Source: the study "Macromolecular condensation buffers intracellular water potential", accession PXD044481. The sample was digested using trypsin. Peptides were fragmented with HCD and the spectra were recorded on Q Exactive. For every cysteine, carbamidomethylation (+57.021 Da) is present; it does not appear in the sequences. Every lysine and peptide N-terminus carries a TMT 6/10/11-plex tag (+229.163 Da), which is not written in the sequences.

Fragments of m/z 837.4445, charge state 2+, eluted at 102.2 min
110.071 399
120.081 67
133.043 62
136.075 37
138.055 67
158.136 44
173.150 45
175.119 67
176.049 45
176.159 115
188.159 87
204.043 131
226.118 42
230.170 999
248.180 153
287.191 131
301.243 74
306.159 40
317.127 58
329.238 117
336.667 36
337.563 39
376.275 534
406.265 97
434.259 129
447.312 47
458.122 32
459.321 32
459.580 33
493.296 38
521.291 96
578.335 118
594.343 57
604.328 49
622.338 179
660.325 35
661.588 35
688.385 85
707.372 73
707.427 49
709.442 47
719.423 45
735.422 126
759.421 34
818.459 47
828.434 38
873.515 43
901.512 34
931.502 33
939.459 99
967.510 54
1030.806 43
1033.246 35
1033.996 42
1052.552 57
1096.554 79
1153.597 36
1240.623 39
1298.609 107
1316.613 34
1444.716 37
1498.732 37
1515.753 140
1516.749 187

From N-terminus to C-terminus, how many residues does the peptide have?
11 residues in total.

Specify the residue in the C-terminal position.
K (lysine).

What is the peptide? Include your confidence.
GFSTLTMESDK, 99%

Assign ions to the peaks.
230.170 whole tag, 376.275 y1, 622.338 b4, 287.191 b1, 434.259 b2, 735.422 b5, 578.335 y3, 1298.609 b10, 939.459 y6, 406.265 a2, 521.291 b3, 1096.554 b8, 707.372 y4, 120.081 immonium F, 594.343 a4, 1052.552 y7, 967.510 b7, 604.328 b4-H2O, 707.427 a5, 818.459 b6-H2O, 1240.623 y9, 493.296 a3, 828.434 precursor-H2O^2, 1153.597 y8